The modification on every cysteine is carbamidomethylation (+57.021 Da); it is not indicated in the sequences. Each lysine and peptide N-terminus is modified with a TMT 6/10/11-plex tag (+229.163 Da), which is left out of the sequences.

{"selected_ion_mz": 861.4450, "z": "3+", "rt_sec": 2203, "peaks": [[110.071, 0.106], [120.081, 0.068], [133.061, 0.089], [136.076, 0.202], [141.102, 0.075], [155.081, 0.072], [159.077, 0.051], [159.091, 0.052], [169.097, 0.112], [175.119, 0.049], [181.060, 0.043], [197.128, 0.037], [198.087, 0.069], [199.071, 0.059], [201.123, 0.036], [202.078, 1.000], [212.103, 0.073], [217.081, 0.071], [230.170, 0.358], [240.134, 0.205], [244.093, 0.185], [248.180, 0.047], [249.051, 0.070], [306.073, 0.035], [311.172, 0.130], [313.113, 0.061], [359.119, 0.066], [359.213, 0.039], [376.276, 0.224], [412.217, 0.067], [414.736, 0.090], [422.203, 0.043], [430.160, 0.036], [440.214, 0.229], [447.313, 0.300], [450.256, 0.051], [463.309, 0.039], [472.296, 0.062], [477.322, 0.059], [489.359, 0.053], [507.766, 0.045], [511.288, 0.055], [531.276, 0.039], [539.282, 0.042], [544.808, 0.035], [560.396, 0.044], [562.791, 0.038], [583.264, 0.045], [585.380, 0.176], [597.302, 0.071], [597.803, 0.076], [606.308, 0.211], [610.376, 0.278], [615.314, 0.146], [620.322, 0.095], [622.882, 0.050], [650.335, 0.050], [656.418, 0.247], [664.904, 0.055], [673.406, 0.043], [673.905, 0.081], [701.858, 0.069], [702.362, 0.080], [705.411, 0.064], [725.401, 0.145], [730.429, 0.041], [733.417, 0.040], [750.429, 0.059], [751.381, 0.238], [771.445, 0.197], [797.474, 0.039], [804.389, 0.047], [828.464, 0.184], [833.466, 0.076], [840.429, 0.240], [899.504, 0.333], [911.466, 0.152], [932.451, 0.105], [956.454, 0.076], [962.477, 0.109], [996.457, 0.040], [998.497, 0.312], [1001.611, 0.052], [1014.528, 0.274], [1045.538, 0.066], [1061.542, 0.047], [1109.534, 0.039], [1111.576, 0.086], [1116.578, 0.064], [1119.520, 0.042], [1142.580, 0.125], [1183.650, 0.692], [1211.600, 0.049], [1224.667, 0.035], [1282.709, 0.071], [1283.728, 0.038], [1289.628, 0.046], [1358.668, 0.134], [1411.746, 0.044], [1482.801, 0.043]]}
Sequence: LEIADGADQSELLSADDYKA
Posterior probability: 0.99
Mods: only the fixed ones; Elemental formula: C106[13C]8H182N24[15N]2O41; Calculated mass: 2581.3165 Da; Precursor error: -1.3 ppm; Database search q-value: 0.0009; Protein match: Glycine cleavage system H protein (gcvH, A0A411DSQ6); Neutral mass: 2581.313 Da; Termini: one end was not made by the enzyme; Stretches of unproven order: L1-E2, S10-E11, K19-A20
Peak annotations:
136.076  imm. Y
230.170  cleaved tag
244.093  internal ADG
359.119  internal DGAD
447.313  y2
472.296  b2
585.380  b3
610.376  y3
656.418  b4
725.401  y4
751.381  internal DDYK
771.445  b5
828.464  b6
840.429  y5
899.504  b7
911.466  y6
998.497  y7
1014.528  b8
1111.576  y8
1142.580  b9
1211.600  b10-H2O
1224.667  y9
1358.668  b11

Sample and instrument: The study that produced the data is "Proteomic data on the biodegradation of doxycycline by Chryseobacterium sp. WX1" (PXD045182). Sample origin: Chryseobacterium sp. P567. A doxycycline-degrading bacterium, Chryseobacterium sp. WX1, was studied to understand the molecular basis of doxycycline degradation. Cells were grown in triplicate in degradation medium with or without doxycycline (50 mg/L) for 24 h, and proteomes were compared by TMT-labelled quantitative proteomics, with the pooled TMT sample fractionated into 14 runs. Sample conditions: strain: WX1; material: cells; time: 24 h; medium: doxycycline degradation medium. The proteins were cleaved with trypsin. Acquisition: HCD on Orbitrap Exploris 480.